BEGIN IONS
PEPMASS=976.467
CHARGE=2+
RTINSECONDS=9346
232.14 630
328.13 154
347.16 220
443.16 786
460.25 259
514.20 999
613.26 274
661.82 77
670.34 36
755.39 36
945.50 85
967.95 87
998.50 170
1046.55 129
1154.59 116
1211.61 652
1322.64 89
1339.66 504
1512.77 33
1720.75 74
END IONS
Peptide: C[Pyro-carbamidomethyl]ALDAVQGGVNSSHIIDGR
Match probability: 70%
Could also be: another sequence or form, 30%
Neutral mass: 1950.919 Da
Explained peaks: 232.14 (y2) | 328.13 (b3) | 347.16 (y3) | 443.16 (b4) | 460.25 (y4) | 514.20 (b5) | 613.26 (b6) | 661.82 (y13-NH3++) | 670.34 (y13++) | 755.39 (y15++) | 967.95 (prec-NH3++) | 998.50 (y9) | 1154.59 (y11) | 1211.61 (y12) | 1322.64 (y13-NH3) | 1339.66 (y13)

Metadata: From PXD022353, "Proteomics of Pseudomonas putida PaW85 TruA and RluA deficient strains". Organism: Pseudomonas putida KT2440. The sample: strain: PaW85 (KT2440 isogenic); material: whole cells; genotype: truA deletion; medium: M9 glucose + casamino acids; time: mid-log phase. Enzymatic digestion was performed using trypsin. Recorded on LTQ Orbitrap XL.